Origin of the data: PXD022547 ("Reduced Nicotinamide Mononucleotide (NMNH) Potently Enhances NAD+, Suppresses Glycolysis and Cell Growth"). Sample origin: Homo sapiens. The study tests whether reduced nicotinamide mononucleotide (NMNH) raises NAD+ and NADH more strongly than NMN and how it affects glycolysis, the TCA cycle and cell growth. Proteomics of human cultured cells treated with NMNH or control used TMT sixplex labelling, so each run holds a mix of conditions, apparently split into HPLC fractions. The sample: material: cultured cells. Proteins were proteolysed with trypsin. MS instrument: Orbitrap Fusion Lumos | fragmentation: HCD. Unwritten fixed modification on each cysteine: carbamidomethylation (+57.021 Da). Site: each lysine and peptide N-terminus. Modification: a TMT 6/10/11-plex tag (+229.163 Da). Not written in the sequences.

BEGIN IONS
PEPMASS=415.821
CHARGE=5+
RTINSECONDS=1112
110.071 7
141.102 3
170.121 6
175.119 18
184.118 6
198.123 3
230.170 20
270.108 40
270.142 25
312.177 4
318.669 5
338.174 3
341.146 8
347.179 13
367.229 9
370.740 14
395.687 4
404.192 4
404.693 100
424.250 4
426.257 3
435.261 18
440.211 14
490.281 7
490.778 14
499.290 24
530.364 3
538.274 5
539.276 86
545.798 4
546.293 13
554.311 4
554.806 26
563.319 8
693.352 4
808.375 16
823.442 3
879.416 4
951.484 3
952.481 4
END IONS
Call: HGDPGDAAQQEAKHR
Assignment confidence: 99%
Close rivals: -
Modified residues: only the fixed ones
Formula: C81[13C]8H141N27[15N]2O28
Theoretical neutral mass: 2074.0710 Da
Bonds covered: 13 of 14
From protein: Programmed cell death protein 5 (PDCD5, O14737)
Neutral mass: 2074.069 Da
Matched peaks: 175.119 y1, 312.177 y2, 370.740 y4²⁺, 435.261 y5²⁺, 499.290 y6²⁺, 563.319 y7²⁺, 367.229 b1, 184.118 b1²⁺, 424.250 b2, 539.276 b3, 270.142 b3²⁺, 318.669 b4²⁺, 693.352 b5, 347.179 b5²⁺, 808.375 b6, 404.693 b6²⁺, 879.416 b7, 440.211 b7²⁺, 426.257 y5-H2O²⁺, 490.281 y6-H2O²⁺, 490.778 y6-NH3²⁺, 554.311 y7-H2O²⁺, 554.806 y7-NH3²⁺, 338.174 b5-H2O²⁺, 395.687 b6-H2O²⁺, 270.108 internal GDP, 341.146 internal PGDA, 110.071 H immonium, 230.170 cleaved tag